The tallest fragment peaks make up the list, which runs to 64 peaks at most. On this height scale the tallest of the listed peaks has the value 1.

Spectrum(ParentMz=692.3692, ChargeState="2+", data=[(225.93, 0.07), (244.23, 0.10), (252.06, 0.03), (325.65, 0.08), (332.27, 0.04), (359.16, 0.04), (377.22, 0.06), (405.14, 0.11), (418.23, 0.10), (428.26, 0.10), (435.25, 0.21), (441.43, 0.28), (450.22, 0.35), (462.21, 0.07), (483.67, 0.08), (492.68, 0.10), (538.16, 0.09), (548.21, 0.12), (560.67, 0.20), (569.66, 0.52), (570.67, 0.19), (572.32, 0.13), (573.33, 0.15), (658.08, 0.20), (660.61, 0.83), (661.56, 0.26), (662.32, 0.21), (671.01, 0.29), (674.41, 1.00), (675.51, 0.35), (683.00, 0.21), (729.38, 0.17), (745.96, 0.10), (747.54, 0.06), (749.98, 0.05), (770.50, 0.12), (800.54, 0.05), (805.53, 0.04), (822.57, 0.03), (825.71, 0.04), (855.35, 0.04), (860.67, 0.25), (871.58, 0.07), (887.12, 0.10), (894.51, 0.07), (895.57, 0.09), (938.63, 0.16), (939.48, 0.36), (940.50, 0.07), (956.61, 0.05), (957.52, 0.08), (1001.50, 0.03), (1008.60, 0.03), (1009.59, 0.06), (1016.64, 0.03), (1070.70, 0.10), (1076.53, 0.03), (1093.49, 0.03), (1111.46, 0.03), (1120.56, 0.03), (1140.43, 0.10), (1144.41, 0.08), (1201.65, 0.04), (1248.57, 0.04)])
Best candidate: VM(ox)HETVKDLAPK
Posterior probability: 98%
Modifications: oxidation on M2
Molecular formula: C60H102N16O19S
Monoisotopic mass: 1382.7228 Da
Error: +0.8 ppm
Bonds covered: 5 of 11
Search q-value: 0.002
Source protein: Hexokinase-2 (HK2, P52789)
Measured neutral mass: 1382.724 Da
Order taken from the database: V1-M2, H3-E4, V6-D8, L9-A10, P11-K12
Peak identities: 244.23 = y_2, 428.26 = y_4, 569.66 = y_10^2+, 770.50 = y_7, 871.58 = y_8, 939.48 = b_8-17, 940.50 = b_8-17 isotope, 956.61 = b_8, 1120.56 = y_10-17, 1140.43 = b_10

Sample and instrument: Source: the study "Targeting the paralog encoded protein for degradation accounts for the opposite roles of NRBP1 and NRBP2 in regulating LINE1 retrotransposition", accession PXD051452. Source organism: Homo sapiens. Sample details: strain: MCF-7; material: cells; extract: immunoprecipitate, in-gel trypsin digest. Proteins were digested with trypsin. The fragment scans are low resolution (about ±0.5 m/z).